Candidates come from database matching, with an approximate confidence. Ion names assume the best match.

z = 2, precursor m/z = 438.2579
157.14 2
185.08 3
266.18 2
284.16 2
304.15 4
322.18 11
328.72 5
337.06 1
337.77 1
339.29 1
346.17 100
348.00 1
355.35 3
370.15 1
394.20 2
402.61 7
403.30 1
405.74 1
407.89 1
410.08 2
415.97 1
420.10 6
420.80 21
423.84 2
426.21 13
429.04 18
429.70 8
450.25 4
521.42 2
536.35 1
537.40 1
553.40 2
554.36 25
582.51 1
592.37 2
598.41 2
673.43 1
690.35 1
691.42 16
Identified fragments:
* 355.35 = y3
* 426.21 = y4
* 554.36 = y5
* 322.18 = b3
* 450.25 = b4
* 521.42 = b5
* 592.37 = b6
* 266.18 = y2-18
* 304.15 = b3-18
* 157.14 = a2
* 346.17 = y6^2+ or b7^2+
* 691.42 = y6 or b7
* 429.04 = p-18^2+
Candidate sequences:
1. AIHQAAVR(+10.01) | secure, 99%
Precursor mass error: -0.0 ppm | Matched intensity: 72% | Cleavages seen: 4 of 7 | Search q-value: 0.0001 | From protein: 5-methyltetrahydrofolate-homocysteine methyltransferase (metH, A0A0H3KAS5) | Protein positions: 81-88 | Taxon: Staphylococcus aureus | Neutral mass: 874.501 Da | Residues the ladder does not order: A1-H3, V7-R8

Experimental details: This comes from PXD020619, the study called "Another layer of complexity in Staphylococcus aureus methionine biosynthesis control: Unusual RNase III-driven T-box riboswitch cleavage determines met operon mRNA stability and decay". The sample material stems from Staphylococcus aureus subsp. aureus str. Newman. Peptides were produced with trypsin as the protease. Peptide fragmentation: CID. Fragments were measured at unit resolution, so match them within 0.5 m/z.